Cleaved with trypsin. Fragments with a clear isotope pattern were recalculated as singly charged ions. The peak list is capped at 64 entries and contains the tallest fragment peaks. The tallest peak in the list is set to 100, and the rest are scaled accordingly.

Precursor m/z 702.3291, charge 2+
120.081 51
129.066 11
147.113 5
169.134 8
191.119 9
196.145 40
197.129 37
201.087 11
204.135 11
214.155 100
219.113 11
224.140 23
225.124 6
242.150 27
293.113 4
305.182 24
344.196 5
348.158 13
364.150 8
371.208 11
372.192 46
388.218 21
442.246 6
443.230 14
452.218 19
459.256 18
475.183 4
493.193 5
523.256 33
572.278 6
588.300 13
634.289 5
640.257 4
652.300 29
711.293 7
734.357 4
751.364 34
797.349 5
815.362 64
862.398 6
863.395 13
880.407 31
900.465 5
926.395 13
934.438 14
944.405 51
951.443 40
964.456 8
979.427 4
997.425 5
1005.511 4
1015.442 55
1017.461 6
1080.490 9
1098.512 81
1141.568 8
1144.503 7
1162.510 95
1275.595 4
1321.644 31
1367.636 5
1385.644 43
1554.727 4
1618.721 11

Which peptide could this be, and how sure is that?
QIFAEYEAM[Oxidation]TGK
Conf.: firm

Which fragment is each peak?
a2 = 214.155; y10 = 1162.510; y10-CH4SO = 1098.512; y7 = 815.362; y9 = 1015.442; immonium F = 120.081; y8 = 944.405; b3-NH3 = 372.192; y9-CH4SO = 951.443; y7-CH4SO = 751.364; y5 = 523.256; y8-CH4SO = 880.407; y6 = 652.300; b2 = 242.150; y3 = 305.182; b2-H2O = 224.140; y4-CH4SO = 388.218; y4 = 452.218; y5-CH4SO = 459.256; b4-NH3 = 443.230; b8-H2O = 934.438; b7-H2O = 863.395; y6-CH4SO = 588.300; internal-FAE = 348.158; y8-H2O = 926.395; b3-H2O = 371.208; internal-FA = 219.113; internal-AE = 201.087; y2 = 204.135; internal-FA-CO = 191.119; internal-AEY = 364.150; y10-H2O = 1144.503; b5-NH3 = 572.278; b4-H2O = 442.246; b2-NH3 = 225.124; y6-H2O = 634.289; y7-H2O = 797.349; y1 = 147.113; y9-H2O = 997.425; internal-AEYE = 493.193; b6-H2O = 734.357; y11 = 1275.595; internal-EY = 293.113

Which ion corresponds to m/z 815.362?
Ion y7 is the peak at m/z 815.362: the last 7 residues (YEAMTGK), charge 1+.

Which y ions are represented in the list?
y1, y2, y3, y4, y5, y6, y7, y8, y9, y10 and y11.